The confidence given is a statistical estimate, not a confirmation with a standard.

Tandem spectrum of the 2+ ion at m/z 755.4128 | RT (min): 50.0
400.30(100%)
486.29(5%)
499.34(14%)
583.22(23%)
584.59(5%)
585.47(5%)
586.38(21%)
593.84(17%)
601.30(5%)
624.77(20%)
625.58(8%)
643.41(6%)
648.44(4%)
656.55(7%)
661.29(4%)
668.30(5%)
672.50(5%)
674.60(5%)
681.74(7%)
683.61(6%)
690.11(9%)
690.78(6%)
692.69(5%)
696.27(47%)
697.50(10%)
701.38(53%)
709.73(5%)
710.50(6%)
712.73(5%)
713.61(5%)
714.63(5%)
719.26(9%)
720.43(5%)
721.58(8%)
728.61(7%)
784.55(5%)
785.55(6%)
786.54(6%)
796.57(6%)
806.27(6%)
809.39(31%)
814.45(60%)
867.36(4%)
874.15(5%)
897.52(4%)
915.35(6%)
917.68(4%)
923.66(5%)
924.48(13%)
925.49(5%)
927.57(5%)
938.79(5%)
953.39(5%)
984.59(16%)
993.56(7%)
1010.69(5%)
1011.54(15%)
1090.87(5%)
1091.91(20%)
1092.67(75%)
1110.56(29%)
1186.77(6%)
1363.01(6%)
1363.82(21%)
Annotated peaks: 400.30 is y4 | 814.45 is y8 | 701.38 is y7 | 696.27 is b7 | 809.39 is b8 | 1110.56 is b11 | 583.22 is b6 | 1363.82 is b14 | 586.38 is y6 | 593.84 is y12++ | 984.59 is y10 | 1011.54 is b10 | 499.34 is y5 | 924.48 is b9 | 993.56 is b10-H2O | 643.41 is y13++ | 1186.77 is y12 | 927.57 is y9 | 925.49 is b9 isotope
Match: [-17.0265]-QLVSDGLLDSVPGVK
How sure: secure, 99%
Close rivals: nothing close
Calculated monoisotopic mass: 1508.8086 Da
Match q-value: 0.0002
Protein match: BEN domain-containing protein 3 (BEND3, Q5T5X7)
Residues: 59-73
Protein's organism: Homo sapiens
Order not fixed by the main ion series: Q1-L2, S4-D5, P12-V14

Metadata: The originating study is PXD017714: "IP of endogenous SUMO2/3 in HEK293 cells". Organism: Homo sapiens. The sample: strain: HEK293 Flp-In T-REx; material: cells; genotype: tetracycline-inducible BirA*-glucocorticoid receptor (wild type GR); treatment: vehicle (ethanol); time: 2 h; temperature: 37 °C (no heat shock); extract: SUMO2/3 immunoprecipitation. Digested with trypsin. Which instrument and fragmentation? LTQ Orbitrap Elite and CID. Expect fragment mass errors of up to 0.5 m/z.